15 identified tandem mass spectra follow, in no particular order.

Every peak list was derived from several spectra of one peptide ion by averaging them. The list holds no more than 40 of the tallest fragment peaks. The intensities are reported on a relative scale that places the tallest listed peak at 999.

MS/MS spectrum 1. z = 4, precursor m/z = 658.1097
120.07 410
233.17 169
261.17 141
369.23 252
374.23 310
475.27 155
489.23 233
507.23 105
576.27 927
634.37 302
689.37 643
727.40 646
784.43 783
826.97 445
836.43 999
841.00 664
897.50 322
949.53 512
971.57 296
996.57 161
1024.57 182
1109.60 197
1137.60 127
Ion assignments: 489.23 = y4, 576.27 = y5 +S, 689.37 = y6 +L, 836.43 = y7 +F, 949.53 = y8 +I, 475.27 = y8^2+, 634.37 = b11^2+, 727.40 = b13^2+ +AD, 784.43 = b14^2+ +N, 897.50 = b16^2+ +II, 1024.57 = b9-17, 1137.60 = b10-17
Likeliest peptide: NNVRRQATTIIADNIIFLSDQAR
Estimated confidence: 0.90
Chemical formula: C112H189N37O36

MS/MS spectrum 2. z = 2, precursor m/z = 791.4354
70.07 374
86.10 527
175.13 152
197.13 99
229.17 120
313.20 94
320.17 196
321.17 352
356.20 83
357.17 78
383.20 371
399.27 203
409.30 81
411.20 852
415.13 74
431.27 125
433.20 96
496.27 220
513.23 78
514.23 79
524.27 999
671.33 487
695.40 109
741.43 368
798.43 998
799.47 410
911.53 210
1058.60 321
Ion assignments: 741.43 = y7, 798.43 = y8 +G, 911.53 = y9 +I, 1058.60 = y10 +F, 411.20 = b4, 524.27 = b5 +I, 671.33 = b6 +F, 431.27 = GIIF internal, 70.07 = imm P
Likeliest peptide: Q[Gln->pyro-Glu]EGIIFIGPPSTAIR
Estimated confidence: 0.90
Chemical formula: C73H116N18O21

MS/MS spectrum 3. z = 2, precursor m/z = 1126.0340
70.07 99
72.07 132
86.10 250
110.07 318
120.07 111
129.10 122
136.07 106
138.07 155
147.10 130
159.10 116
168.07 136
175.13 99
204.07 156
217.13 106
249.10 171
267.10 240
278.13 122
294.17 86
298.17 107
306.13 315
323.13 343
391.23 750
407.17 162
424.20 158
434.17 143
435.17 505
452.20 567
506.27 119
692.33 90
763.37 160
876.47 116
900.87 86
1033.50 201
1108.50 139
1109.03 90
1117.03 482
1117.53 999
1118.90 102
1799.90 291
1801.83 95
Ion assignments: 391.23 = y3 +PFK, 506.27 = y4 +D, 692.33 = y5 +W, 763.37 = y6 +A, 876.47 = y7 +L, 1799.90 = y15, 1033.50 = y17^2+ +HE, 452.20 = b4, 129.10 = y1-18, 306.13 = b3-17, 434.17 = b4-18, 435.17 = b4-17, 424.20 = a4, 1117.03 = parent-18^2+, 1117.53 = parent-17^2+, 70.07 = imm P
Likeliest peptide: QGHEPSTFTGWFLAWDPFK
Estimated confidence: 0.90
Chemical formula: C109H143N25O28

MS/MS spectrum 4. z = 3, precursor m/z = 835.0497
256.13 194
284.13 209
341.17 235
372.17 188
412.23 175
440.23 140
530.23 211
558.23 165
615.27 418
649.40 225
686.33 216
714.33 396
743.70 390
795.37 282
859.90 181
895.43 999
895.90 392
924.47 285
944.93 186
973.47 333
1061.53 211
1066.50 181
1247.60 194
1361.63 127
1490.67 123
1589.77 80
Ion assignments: 649.40 = y5, 924.47 = y7 +C[Carbamidomethyl]D, 1061.53 = y8 +H, 1247.60 = y10 +GE, 1361.63 = y11 +N, 1490.67 = y12 +E, 1589.77 = y13 +V, 795.37 = y13^2+, 859.90 = y14^2+ +E, 895.43 = y15^2+ +A, 944.93 = y16^2+ +V, 973.47 = y17^2+ +G, 1066.50 = y18^2+ +W, 743.70 = y19^3+ +P, 372.17 = b3 +Q[Gln->pyro-Glu]YP, 558.23 = b4 +W, 615.27 = b5 +G, 714.33 = b6 +V, 686.33 = a6, 341.17 = PWG internal, 440.23 = PWGV internal
Likeliest peptide: Q[Gln->pyro-Glu]YPWGVAEVENGEHC[Carbamidomethyl]DFTILR
Estimated confidence: 0.99
Chemical formula: C112H159N29O35S

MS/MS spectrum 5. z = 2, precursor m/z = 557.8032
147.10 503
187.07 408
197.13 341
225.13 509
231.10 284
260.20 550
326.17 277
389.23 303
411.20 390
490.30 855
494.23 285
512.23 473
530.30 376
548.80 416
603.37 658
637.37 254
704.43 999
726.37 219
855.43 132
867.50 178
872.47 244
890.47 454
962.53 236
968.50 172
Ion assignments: 260.20 = y2 +LK, 389.23 = y3 +E, 490.30 = y4 +T, 603.37 = y5 +L, 704.43 = y6 +T, 890.47 = y8 +GE, 225.13 = b2 +Q[Gln->pyro-Glu]L, 411.20 = b4 +GE, 512.23 = b5 +T, 726.37 = b7 +LT, 855.43 = b8 +E, 968.50 = b9 +L, 872.47 = y8-18, 494.23 = b5-18, 197.13 = a2, 548.80 = parent-18^2+, 231.10 = ET internal
Likeliest peptide: Q[Gln->pyro-Glu]LGETLTELK
Estimated confidence: 0.99
Chemical formula: C49H83N11O18

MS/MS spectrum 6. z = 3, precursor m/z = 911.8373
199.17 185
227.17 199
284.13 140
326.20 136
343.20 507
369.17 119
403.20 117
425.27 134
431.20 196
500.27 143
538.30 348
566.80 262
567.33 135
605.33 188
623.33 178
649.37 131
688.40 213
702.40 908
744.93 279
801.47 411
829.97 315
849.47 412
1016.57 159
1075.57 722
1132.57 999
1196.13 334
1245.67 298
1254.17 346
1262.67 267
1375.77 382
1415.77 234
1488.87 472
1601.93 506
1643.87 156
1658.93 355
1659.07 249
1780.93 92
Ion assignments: 343.20 = y3 +PAR, 605.33 = y5 +YV, 702.40 = y6 +P, 849.47 = y7 +F, 1075.57 = y9 +PE, 538.30 = y9^2+, 1132.57 = y10 +G, 566.80 = y10^2+, 1245.67 = y11 +I, 623.33 = y11^2+, 1415.77 = y13 +GL, 1643.87 = y15 +DL, 1780.93 = y16 +H, 1254.17 = y23^2+, 227.17 = b2 +II, 500.27 = b5 +ADS, 1375.77 = b13, 688.40 = b13^2+, 1488.87 = b14 +L, 744.93 = b14^2+, 1601.93 = b15 +I, 801.47 = b15^2+, 1658.93 = b16 +G, 829.97 = b16^2+, 1016.57 = b19^2+ +PEF, 1196.13 = b22^2+ +PYV, 425.27 = y4-17
Likeliest peptide: IIADSILNLHDLGLIGPEFPYVPAR
Estimated confidence: 0.99
Chemical formula: C128H201N31O35

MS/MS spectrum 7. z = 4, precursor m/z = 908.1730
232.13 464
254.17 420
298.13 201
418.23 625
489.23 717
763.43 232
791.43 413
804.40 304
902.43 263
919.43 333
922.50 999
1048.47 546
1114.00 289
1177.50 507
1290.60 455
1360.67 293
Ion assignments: 232.13 = y2 +GR, 418.23 = y3 +W, 804.40 = y7, 919.43 = y8 +D, 1048.47 = y9 +E, 1177.50 = y10 +E, 1290.60 = y11 +L, 254.17 = b2 +RP, 791.43 = b7, 922.50 = b8 +M, 1114.00 = b20^2+, 902.43 = y8-17
Likeliest peptide: RPHSLSIMPEAFDSDEELGDILEEDDSLAWGR
Estimated confidence: 0.90
Chemical formula: C156H237N41O57S

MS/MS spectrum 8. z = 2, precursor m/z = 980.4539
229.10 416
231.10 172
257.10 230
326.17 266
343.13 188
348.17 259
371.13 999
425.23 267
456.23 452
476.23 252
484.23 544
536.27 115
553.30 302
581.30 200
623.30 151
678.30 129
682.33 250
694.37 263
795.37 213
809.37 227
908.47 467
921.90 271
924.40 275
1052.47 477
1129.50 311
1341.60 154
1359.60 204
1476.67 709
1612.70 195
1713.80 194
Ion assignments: 348.17 = y3 +TEV, 476.23 = y4 +Q, 623.30 = y5 +F, 795.37 = y7 +GD, 924.40 = y8 +E, 1052.47 = y9 +Q, 1476.67 = y13, 257.10 = b2 +C[Pyro-carbamidomethyl]L, 371.13 = b3 +N, 484.23 = b4 +L, 581.30 = b5 +P, 694.37 = b6 +L, 809.37 = b7 +D, 908.47 = b8 +V, 1612.70 = b14, 1713.80 = b15 +T, 229.10 = a2, 343.13 = a3, 456.23 = a4, 231.10 = TE internal, 553.30 = PLDVQ internal
Likeliest peptide: C[Pyro-carbamidomethyl]LNLPLDVQEGDFQTEV
Estimated confidence: 0.99

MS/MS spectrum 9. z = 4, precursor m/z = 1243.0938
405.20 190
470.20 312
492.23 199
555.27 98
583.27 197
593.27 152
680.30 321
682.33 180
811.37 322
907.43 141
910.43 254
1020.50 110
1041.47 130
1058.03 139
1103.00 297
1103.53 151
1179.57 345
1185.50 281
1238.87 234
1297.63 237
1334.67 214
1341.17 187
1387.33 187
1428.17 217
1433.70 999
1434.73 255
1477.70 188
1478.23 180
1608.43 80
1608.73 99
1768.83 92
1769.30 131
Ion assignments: 405.20 = y3 +EEK, 492.23 = y4 +S, 593.27 = y5 +T, 680.30 = y6 +S, 910.43 = y8 +VM, 1041.47 = y9 +M, 1185.50 = y11 +GS, 1103.00 = y20^2+, 1297.63 = y23^2+ +YII, 1341.17 = y24^2+ +S, 1428.17 = y26^2+ +SS, 1477.70 = y27^2+ +V, 1768.83 = y32^2+, 1179.57 = y32^3+, 682.33 = b5, 811.37 = b6 +E, 1334.67 = b11, 1433.70 = b12 +V, 1058.03 = b18^2+, 1608.43 = b43^3+, 1608.73 = y15-17, 1238.87 = parent-17^4+, 583.27 = PQEDI internal
Likeliest peptide: EFYELESLHSVVPQEDIVSSSYIIPESHEIVDLGSMVMSTSEEK
Estimated confidence: 0.90
Chemical formula: C218H338N50O78S2

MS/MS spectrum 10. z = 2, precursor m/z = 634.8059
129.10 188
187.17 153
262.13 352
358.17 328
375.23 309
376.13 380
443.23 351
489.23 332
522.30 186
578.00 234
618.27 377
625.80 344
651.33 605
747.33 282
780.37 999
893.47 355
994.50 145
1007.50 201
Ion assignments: 262.13 = y2 +DK, 375.23 = y3 +L, 522.30 = y4 +F, 651.33 = y5 +E, 780.37 = y6 +E, 893.47 = y7 +L, 994.50 = y8 +T, 489.23 = b4, 618.27 = b5 +E, 747.33 = b6 +E, 1007.50 = b8 +FL, 129.10 = y1-18, 625.80 = parent-18^2+
Likeliest peptide: Q[Gln->pyro-Glu]YTLEEFLDK
Estimated confidence: 0.99
Chemical formula: C59H85N11O20

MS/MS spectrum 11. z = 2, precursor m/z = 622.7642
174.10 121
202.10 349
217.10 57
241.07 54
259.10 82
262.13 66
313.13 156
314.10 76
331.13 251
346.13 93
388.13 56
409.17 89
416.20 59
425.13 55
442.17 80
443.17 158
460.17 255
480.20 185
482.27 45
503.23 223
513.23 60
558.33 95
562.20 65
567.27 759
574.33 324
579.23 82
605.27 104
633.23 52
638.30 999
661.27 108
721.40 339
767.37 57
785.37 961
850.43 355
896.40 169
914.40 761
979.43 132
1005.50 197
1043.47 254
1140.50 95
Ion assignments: 567.27 = y5, 638.30 = y6 +A, 785.37 = y7 +F, 914.40 = y8 +E, 1043.47 = y9 +E, 331.13 = b3 +NSE, 460.17 = b4 +E, 767.37 = y7-18, 896.40 = y8-18, 513.23 = y9-18^2+, 314.10 = b3-17, 442.17 = b4-18, 661.27 = b6-17, 259.10 = EE internal, 346.13 = SEE internal
Likeliest peptide: NSEEFASAM[Oxidation]SR
Estimated confidence: 0.99
Chemical formula: C49H77N15O21S

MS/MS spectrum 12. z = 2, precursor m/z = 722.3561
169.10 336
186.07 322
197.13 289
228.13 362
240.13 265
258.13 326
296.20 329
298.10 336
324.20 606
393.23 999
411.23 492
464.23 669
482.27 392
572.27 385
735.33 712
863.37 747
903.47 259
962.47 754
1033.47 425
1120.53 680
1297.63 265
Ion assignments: 572.27 = y4, 735.33 = y5 +Y, 863.37 = y6 +Q, 962.47 = y7 +V, 1033.47 = y8 +A, 1120.53 = y9 +S, 324.20 = b3 +Q[Gln->pyro-Glu]IV, 411.23 = b4 +S, 482.27 = b5 +A, 1297.63 = b11, 393.23 = b4-18, 197.13 = a2, 296.20 = a3, 228.13 = VQ internal, 298.10 = C[Carbamidomethyl]H internal
Likeliest peptide: Q[Gln->pyro-Glu]IVSAVQYC[Carbamidomethyl]HQK
Estimated confidence: 0.99
Chemical formula: C63H98N18O19S

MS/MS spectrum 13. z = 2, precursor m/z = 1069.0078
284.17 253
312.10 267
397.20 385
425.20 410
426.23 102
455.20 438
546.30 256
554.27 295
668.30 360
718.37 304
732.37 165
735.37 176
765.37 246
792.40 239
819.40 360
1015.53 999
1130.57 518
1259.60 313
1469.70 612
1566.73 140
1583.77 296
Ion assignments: 284.17 = y2 +HK, 546.30 = y4 +YV, 718.37 = y6 +GD, 819.40 = y7 +T, 1015.53 = y9 +PV, 1130.57 = y10 +D, 1259.60 = y11 +E, 1469.70 = y13 +PL, 735.37 = y13^2+, 1583.77 = y14 +N, 792.40 = y14^2+, 425.20 = b4, 554.27 = b5 +E, 668.30 = b6 +N, 765.37 = b7 +P, 1566.73 = y14-17
Likeliest peptide: Q[Gln->pyro-Glu]AEIENPLEDPVTGDYVHK
Estimated confidence: 0.99
Chemical formula: C94H141N23O34

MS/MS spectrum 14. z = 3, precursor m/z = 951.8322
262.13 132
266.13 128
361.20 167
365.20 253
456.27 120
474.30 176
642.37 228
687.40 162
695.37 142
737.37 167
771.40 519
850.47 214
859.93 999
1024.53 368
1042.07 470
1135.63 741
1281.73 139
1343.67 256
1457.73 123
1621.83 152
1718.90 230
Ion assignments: 262.13 = y2 +DK, 361.20 = y3 +V, 474.30 = y4 +L, 687.40 = y6 +NV, 850.47 = y7 +Y, 1024.53 = y9 +SS, 1621.83 = y15, 1718.90 = y16 +P, 859.93 = y16^2+, 1042.07 = y20^2+, 456.27 = b5, 642.37 = b6 +W, 771.40 = b7 +E, 1135.63 = b11
Likeliest peptide: SVIVGWEPPAVPPGWGTVSSYNVLVDK
Estimated confidence: 0.90
Chemical formula: C134H201N31O38

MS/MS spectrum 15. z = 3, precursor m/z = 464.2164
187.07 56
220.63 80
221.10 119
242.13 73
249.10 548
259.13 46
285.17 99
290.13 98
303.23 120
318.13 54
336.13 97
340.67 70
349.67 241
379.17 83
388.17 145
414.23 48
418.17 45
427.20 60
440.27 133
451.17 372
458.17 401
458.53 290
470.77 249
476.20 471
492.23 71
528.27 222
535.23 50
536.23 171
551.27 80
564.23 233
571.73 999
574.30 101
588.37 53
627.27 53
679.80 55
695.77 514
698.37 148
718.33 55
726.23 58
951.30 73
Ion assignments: 440.27 = y3 +HRK, 220.63 = y3^2+, 285.17 = y4^2+ +E, 698.37 = y5 +E, 470.77 = y7^2+ +LE, 528.27 = y8^2+ +D, 249.10 = b2 +Q[Gln->pyro-Glu]H, 336.13 = b3 +S, 451.17 = b4 +D, 564.23 = b5 +L, 476.20 = b8^2+ +EEE, 340.67 = y5-18^2+, 318.13 = b3-18, 221.10 = a2, 458.53 = parent-17^3+
Likeliest peptide: Q[Gln->pyro-Glu]HSDLEEEHRK
Estimated confidence: 0.99
Chemical formula: C57H87N19O22

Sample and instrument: Sampled organism(s): Rattus norvegicus. Fragment ions were generated by CID.